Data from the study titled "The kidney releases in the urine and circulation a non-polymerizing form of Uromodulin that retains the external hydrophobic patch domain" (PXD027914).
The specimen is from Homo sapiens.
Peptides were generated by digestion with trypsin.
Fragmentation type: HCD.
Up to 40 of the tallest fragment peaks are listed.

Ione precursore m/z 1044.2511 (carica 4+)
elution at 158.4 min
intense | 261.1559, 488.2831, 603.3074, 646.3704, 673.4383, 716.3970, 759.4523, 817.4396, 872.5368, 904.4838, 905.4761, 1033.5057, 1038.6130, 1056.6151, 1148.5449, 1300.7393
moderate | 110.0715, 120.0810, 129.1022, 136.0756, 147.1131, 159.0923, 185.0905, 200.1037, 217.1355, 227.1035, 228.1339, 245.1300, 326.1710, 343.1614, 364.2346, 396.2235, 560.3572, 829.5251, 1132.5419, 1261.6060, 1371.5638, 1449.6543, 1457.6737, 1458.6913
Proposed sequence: [Carbamyl]-GVPVLHLIPSPFPEVWHTM[Oxidation]DDNEENLDESTIDNLNK
Confidence: very low
Lower-ranked matches: none
Precursor neutral mass: 4172.975 Da
Peak assignments:
H immonium 110.07
F immonium 120.08
y1-H2O 129.10
y1 147.11
W immonium 159.09
internal-PS 185.09
b2 200.10
internal-PF-CO 217.14
internal-PE 227.10
internal-NL 228.13
internal-PF 245.13
y2 261.16
internal-PEV 326.17
internal-NLD 343.16
internal-LHL 364.23
b4 396.22
y4 488.28
internal-PVLHL 560.36
y5 603.31
b6 646.37
internal-PVLHLI 673.44
y6 716.40
b7 759.45
y7 817.44
b8 872.54
y8 904.48
y9 1033.51
b10-H2O 1038.61
b10 1056.62
y10 1148.54
y11 1261.61
b12 1300.74